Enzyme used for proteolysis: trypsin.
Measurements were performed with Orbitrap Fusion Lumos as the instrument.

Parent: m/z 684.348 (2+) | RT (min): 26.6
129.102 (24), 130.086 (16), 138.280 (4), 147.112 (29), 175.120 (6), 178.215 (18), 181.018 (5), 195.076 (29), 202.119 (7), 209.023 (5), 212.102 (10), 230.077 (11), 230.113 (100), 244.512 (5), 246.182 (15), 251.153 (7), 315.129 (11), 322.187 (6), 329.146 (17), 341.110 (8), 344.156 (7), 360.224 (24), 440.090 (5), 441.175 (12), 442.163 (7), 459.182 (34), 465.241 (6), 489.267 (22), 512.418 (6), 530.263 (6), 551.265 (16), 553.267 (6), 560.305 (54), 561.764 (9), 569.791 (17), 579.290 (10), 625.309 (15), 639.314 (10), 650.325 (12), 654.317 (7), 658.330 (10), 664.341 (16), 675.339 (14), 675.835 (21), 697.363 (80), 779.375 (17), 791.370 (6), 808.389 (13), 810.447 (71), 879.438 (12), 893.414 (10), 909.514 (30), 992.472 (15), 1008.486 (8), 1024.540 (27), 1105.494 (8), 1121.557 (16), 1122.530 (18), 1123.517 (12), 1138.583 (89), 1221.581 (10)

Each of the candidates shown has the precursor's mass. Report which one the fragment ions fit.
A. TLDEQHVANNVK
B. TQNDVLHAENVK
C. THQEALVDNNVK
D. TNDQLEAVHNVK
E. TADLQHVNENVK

Candidate B. In terms of matched b and y ions, the counts are 7 for A, 20 for B, 7 for C, 9 for D and 9 for E.

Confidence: 0.99
Fragment assignments:
y1	147.112
y2	246.182
y3	360.224
y4	489.267
y5	560.305
y6	697.363
y7	810.447
y8	909.514
y9	1024.540
y10	1138.583
y10 2+	569.791
b2	230.113
b3	344.156
b4	459.182
b7	808.389
b8	879.438
b9	1008.486
b10	1122.530
b10 2+	561.764
b11	1221.581
y1-H2O	129.102
y1-NH3	130.086
y10-NH3	1121.557
y11-NH3 2+	625.309
b2-H2O	212.102
b4-H2O	441.175
b6-NH3	654.317
b7-NH3	791.370
b10-NH3	1105.494
a2	202.119
prec-H2O 2+	675.339
prec-NH3 2+	675.835
ND internal	230.077
AEN internal	315.129
LHA internal	322.187
NDV internal	329.146